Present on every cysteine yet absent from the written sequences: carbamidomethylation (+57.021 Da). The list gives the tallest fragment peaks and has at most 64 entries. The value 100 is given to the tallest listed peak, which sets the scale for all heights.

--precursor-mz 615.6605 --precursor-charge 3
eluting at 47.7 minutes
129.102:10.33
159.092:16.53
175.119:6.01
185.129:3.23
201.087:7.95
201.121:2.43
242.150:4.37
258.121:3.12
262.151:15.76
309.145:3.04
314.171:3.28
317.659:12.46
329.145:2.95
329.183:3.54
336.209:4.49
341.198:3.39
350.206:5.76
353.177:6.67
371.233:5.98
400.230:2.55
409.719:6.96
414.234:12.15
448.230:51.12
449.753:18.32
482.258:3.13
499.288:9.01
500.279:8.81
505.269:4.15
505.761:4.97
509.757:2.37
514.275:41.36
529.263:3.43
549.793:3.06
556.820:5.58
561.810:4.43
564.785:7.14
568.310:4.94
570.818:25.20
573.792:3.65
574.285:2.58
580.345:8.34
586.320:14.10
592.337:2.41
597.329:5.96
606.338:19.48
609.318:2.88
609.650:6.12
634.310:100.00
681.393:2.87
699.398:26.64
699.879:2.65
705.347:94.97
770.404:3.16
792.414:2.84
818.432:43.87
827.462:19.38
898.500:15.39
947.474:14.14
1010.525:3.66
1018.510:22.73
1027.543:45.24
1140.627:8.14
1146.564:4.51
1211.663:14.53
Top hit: KEIQSLQAELAWWSR 99%
Mods: none | Elemental formula: C84H129N23O24 | Monoisotopic mass: 1843.9581 Da | Share of listed intensity explained: 92% | Bond coverage: 12 of 14 | Stretches of unproven order: K1-I3
Fragment matches: 159.09 (immonium W), 175.12 (y1), 185.13 (int LA), 201.09 (int AE), 242.15 (int IQ), 258.12 (int AW), 262.15 (y2), 309.15 (y4-NH3^2+), 314.17 (int AEL), 317.66 (y4^2+), 329.15 (int QAE), 329.18 (int IQS), 341.20 (b6-H2O^2+), 350.21 (b6^2+), 353.18 (y5^2+), 371.23 (b3), 409.72 (y6^2+), 414.23 (b7^2+), 448.23 (y3), 449.75 (b8^2+), 482.26 (b4-NH3), 499.29 (b4), 505.27 (b9-H2O^2+), 505.76 (b9-NH3^2+), 509.76 (y8^2+), 514.28 (b9^2+), 561.81 (b10-H2O^2+), 564.79 (y9-H2O^2+), 568.31 (b5-H2O), 570.82 (b10^2+), 573.79 (y9^2+), 586.32 (b5), 597.33 (b11-H2O^2+), 606.34 (b11^2+), 634.31 (y4), 681.39 (b6-H2O), 699.40 (b6), 705.35 (y5), 792.41 (b13^2+), 818.43 (y6), 827.46 (b7), 898.50 (b8), 947.47 (y7), 1010.53 (b9-NH3), 1018.51 (y8), 1027.54 (b9), 1140.63 (b10), 1146.56 (y9), 1211.66 (b11)

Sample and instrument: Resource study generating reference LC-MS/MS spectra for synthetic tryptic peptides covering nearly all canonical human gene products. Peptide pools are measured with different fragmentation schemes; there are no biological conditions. Conditions of this sample: run type: standard. MS2 fragmentation method: HCD. No biological sample was used; the peptides were synthesised.